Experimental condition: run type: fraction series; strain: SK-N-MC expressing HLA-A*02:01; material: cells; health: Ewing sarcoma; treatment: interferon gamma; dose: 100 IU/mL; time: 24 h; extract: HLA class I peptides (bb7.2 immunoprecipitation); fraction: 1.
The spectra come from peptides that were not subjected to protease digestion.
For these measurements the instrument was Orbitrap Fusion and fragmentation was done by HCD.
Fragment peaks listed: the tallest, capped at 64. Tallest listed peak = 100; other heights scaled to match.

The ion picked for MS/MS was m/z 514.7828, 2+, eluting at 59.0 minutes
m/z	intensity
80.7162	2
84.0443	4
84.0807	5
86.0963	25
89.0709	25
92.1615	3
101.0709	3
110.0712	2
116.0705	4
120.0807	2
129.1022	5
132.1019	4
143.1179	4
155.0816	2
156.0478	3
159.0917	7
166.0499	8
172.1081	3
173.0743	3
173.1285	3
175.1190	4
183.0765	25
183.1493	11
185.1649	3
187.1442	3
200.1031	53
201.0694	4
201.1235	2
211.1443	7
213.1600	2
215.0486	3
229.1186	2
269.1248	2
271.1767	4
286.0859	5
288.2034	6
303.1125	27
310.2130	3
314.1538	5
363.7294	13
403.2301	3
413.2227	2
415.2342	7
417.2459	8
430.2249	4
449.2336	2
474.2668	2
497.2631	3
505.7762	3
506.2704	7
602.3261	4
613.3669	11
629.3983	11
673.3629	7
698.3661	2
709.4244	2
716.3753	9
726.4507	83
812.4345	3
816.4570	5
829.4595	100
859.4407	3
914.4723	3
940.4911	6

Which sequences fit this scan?
- AQCPIVERL: 99%

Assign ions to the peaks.
84.0443 -> imm(E-H2O), 86.0963 -> imm(L/I), 101.0709 -> imm(Q), 132.1019 -> y1, 172.1081 -> a2, 173.0743 -> CP-CO internal, 183.0765 -> b2-NH3, 183.1493 -> PI-CO internal, 185.1649 -> IV-CO internal, 200.1031 -> b2, 201.0694 -> CP internal, 201.1235 -> VE-CO internal, 211.1443 -> PI internal, 213.1600 -> IV internal, 229.1186 -> VE internal, 271.1767 -> y2-NH3, 286.0859 -> b3-NH3, 288.2034 -> y2, 303.1125 -> b3, 310.2130 -> PIV internal, 314.1538 -> CPI internal, 363.7294 -> y6²⁺, 413.2227 -> CPIV internal, 415.2342 -> y7²⁺, 417.2459 -> y3, 449.2336 -> b8²⁺, 505.7762 -> p-H2O²⁺, 506.2704 -> p-NH3²⁺, 629.3983 -> y5, 709.4244 -> y6-NH3, 726.4507 -> y6, 812.4345 -> y7-NH3, 829.4595 -> y7, 940.4911 -> y8-NH3
Another precursor seems to contribute: GLWAQGREL, charge 2, m/z 515.28; its peaks: 474.2668 -> y4, 602.3261 -> y5, 673.3629 -> y6, 859.4407 -> y7